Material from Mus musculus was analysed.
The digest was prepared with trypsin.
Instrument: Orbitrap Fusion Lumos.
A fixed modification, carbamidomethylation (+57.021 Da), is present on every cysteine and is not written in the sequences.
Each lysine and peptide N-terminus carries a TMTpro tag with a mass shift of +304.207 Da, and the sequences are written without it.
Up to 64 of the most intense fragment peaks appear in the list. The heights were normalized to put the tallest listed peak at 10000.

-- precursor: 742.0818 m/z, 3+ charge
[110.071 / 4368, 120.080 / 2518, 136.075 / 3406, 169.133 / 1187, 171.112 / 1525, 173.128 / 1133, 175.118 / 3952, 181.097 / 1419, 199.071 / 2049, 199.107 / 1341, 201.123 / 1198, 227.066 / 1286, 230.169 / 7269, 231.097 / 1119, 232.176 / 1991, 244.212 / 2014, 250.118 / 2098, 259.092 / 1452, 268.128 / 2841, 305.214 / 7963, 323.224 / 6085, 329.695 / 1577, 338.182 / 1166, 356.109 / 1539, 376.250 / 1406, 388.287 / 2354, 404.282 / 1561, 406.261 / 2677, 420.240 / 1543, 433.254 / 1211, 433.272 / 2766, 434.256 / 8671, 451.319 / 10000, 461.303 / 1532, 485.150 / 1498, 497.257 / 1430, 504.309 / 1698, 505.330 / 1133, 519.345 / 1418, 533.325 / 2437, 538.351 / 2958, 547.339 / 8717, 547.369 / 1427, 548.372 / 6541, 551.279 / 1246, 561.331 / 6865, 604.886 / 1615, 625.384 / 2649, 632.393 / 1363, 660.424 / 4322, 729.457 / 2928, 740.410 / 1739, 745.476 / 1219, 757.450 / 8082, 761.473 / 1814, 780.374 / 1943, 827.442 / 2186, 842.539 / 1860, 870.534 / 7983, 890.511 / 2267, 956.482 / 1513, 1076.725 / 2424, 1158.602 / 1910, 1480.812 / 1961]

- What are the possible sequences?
  1) QAGPVLPTSLESDSSK: 99%

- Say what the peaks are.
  {"y1": 451.319, "y2": 538.351, "y3": 625.384, "y4": 740.410, "y5": 827.442, "y6": 956.482, "b1": 433.272, "b2": 504.309, "b3": 561.331, "b5": 757.450, "b6": 870.534, "a5": 729.457, "a6": 842.539, "whole tag": 305.214}

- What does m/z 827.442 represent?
  Identity of m/z 827.442: y5 - the last 5 residues (SDSSK), charge 1+.

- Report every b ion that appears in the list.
  b1, b2, b3, b5 and b6.

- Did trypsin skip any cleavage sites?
  None.

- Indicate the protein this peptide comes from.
  ATP synthase subunit C lysine N-methyltransferase (Atpsckmt, Q9D1Z3), residues 12 to 27.